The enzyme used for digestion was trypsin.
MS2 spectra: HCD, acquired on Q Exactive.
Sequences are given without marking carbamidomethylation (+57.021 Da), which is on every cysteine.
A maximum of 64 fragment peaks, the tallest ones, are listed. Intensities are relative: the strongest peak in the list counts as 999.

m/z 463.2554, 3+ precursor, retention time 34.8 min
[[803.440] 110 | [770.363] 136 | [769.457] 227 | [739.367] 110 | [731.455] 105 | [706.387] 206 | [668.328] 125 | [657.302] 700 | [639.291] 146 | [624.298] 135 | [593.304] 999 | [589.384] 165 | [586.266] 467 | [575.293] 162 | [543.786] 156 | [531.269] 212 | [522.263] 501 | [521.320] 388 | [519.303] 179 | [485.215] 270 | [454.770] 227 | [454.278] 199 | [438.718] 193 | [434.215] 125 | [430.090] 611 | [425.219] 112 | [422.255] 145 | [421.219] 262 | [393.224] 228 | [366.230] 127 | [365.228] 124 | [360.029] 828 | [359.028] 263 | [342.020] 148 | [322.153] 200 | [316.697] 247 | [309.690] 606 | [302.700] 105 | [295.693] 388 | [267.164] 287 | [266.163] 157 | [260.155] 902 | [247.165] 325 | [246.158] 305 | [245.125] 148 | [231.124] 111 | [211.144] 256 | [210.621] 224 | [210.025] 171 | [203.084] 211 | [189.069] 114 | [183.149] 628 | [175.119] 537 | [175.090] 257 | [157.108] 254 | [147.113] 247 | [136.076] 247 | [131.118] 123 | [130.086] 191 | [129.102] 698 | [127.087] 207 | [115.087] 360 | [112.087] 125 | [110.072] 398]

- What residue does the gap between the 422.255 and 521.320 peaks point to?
  It works out to 99.065, which fits valine (V) (residue mass 99.068).

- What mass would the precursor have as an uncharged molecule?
  A neutral mass of 1386.744 Da follows from (m/z − 1.00728) × 3.

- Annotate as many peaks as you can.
  110.072 is immonium H, 112.087 is immonium R-NH3, 136.076 is immonium Y, 157.108 is y1-H2O, 175.119 is y1, 266.163 is b2, 309.690 is b6++, 322.153 is y2, 366.230 is b7++, 393.224 is internal HGVV, 421.219 is y3-CH4SO, 422.255 is b4, 425.219 is y7-H2O++, 485.215 is y3, 521.320 is b5, 522.263 is y4-CH4SO, 586.266 is y4, 593.304 is y5-CH4SO, 639.291 is y5-H2O, 657.302 is y5, 706.387 is y6-CH4SO, 731.455 is b7, 803.440 is y7-CH4SO

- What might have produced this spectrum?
  KHGVVPLATYM[Oxidation]R
Certainty: 0.99
Close rivals: -

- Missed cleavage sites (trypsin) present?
  1 skipped, after K1.

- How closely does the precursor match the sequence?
  Using the theoretical m/z of 463.2553, one obtains an error of +0.1 ppm.